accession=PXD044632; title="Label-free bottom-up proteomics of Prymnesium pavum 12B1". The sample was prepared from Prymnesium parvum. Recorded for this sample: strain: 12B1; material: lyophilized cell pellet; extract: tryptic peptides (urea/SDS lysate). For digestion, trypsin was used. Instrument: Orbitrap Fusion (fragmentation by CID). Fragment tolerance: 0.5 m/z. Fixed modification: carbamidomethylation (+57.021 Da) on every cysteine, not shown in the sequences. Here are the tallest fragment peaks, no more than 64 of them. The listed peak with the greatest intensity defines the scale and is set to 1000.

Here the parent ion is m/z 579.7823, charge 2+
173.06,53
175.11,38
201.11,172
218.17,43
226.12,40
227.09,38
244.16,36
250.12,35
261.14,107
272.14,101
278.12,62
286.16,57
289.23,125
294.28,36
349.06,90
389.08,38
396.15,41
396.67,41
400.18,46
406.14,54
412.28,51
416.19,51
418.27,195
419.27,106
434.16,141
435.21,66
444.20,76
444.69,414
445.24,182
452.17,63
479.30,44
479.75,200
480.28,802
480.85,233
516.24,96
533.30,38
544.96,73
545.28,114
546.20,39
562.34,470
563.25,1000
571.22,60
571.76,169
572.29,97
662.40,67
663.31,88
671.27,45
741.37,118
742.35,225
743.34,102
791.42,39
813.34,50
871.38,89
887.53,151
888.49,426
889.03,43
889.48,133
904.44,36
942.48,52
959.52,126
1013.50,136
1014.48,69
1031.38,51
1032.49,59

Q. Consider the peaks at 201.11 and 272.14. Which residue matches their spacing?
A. The difference is 71.03, which corresponds to alanine (A), residue mass 71.04.

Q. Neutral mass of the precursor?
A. Taking the proton mass 1.00728 off the m/z and then multiplying by 2 gives 1157.550 Da.

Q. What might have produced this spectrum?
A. AEAPKEDEAAK
ID confidence: very high, 99%
Competing matches: n/a

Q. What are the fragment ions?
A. {"y2": 218.17, "y3": 289.23, "y4": 418.27, "y5": 533.30, "y6": 662.40, "y8": 887.53, "y8^2": 444.69, "y9^2": 479.75, "b2": 201.11, "b3": 272.14, "b7": 741.37, "y4-18": 400.18, "y5-17": 516.24, "b5-18": 479.30, "a2": 173.06, "a3": 244.16, "precursor-17^2": 571.76}